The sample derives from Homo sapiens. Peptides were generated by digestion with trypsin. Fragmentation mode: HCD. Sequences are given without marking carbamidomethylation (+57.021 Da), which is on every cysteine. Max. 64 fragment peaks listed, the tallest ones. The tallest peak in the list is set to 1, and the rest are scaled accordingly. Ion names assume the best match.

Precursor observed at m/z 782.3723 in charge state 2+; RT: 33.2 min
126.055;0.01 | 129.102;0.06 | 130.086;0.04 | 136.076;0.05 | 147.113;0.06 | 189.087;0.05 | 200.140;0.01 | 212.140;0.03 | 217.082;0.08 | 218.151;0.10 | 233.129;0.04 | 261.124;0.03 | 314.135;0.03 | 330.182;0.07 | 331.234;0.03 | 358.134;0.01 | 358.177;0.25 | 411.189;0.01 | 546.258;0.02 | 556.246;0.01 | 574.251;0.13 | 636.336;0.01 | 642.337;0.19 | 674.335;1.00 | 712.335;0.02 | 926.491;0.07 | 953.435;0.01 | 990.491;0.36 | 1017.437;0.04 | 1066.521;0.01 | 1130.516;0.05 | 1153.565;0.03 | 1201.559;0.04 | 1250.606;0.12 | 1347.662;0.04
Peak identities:
147.113 → y1 +K
218.151 → y2 +A
331.234 → y3 +L
636.336 → y6 +M[Oxidation]SA
990.491 → y9 +PQE
1153.565 → y10 +Y
1250.606 → y11 +P
1347.662 → y12 +P
674.335 → y12^2
217.082 → b2 +SE
314.135 → b3 +P
411.189 → b4 +P
574.251 → b5 +Y
129.102 → y1-H2O
130.086 → y1-NH3
200.140 → y2-H2O
926.491 → y9-CH4SO
642.337 → y12-CH4SO^2
556.246 → b5-H2O
189.087 → a2
546.258 → a5
233.129 → int(PY-CO)
261.124 → int(PY)
358.177 → int(PPY)
712.335 → int(PPYPQE)
136.076 → immonium Y
Putative peptide: SEPPYPQEM[Oxidation]SALAK (confidence 99%)
PTMs: oxidation on M9; Chemical formula: C68H106N16O24S; From protein: Ribosomal protein S6 kinase alpha-5 (RPS6KA5, O75582); Location: 274-287; Organism: Homo sapiens; Order not fixed by the main ion series: S1-E2, P6-E8, M9-A11